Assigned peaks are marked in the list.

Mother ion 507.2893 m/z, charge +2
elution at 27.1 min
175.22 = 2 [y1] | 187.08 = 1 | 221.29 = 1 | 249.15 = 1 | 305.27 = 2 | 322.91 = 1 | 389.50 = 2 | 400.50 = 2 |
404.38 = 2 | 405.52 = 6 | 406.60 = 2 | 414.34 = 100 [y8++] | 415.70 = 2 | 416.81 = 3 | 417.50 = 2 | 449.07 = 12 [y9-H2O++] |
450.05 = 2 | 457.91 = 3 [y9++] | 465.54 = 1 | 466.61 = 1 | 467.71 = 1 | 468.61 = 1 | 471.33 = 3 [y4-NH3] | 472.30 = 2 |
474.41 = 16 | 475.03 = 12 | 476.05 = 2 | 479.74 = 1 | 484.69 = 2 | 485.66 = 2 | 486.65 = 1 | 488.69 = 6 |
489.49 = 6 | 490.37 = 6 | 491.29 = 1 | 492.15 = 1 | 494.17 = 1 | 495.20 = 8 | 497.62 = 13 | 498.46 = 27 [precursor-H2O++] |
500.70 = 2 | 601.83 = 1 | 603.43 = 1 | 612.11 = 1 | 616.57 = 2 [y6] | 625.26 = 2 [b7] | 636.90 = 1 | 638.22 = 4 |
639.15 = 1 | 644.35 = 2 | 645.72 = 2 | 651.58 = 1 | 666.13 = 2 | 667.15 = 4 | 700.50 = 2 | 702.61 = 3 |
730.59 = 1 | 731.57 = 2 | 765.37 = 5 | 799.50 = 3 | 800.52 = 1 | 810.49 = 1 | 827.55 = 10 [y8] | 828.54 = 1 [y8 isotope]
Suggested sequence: VSPNGAVTLR (confidence 0.99)
PTMs: none | Precursor error: -2.5 ppm | Share of listed intensity explained: 51% | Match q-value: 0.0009 | Order taken from the database: P3-N4, G5-V7, T8-L9

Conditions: The biological material was derived from Magallana gigas. Protease used: trypsin. Ion dissociation was performed by CID. Expect fragment mass errors of up to 0.5 m/z.